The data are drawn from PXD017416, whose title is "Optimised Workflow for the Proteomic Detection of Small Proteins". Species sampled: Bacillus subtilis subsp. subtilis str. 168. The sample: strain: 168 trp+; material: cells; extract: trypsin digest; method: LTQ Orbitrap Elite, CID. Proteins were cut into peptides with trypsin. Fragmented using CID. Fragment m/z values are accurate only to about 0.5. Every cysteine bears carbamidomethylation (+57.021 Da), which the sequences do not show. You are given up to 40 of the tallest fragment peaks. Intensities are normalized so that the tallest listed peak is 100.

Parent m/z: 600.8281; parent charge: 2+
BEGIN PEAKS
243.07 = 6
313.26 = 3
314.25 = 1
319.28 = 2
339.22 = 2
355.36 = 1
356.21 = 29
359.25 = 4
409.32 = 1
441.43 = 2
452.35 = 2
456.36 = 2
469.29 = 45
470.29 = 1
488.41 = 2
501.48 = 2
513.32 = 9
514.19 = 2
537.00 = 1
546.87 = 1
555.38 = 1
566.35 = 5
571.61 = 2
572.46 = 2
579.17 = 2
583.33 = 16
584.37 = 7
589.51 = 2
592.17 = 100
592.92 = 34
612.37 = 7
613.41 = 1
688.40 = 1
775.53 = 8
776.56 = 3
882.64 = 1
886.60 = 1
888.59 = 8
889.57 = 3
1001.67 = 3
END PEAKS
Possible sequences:
#1 QAILYVGHGSR, 0.99
Modified residues: none; Elemental formula: C53H85N17O15; Protein: Sirohydrochlorin ferrochelatase (sirB, O34632); Location: 3-13
Explained peaks: 319.28: y_3 +GSR, 456.36: y_4 +H, 513.32: y_5 +G, 612.37: y_6 +V, 775.53: y_7 +Y, 888.59: y_8 +L, 1001.67: y_9 +I, 313.26: b_3 +QAI, 589.51: b_5 +LY, 572.46: b_5-NH3, 592.17: prec-H2O++, 514.19: y_5 13C, 613.41: y_6 13C, 776.56: y_7 13C, 889.57: y_8 13C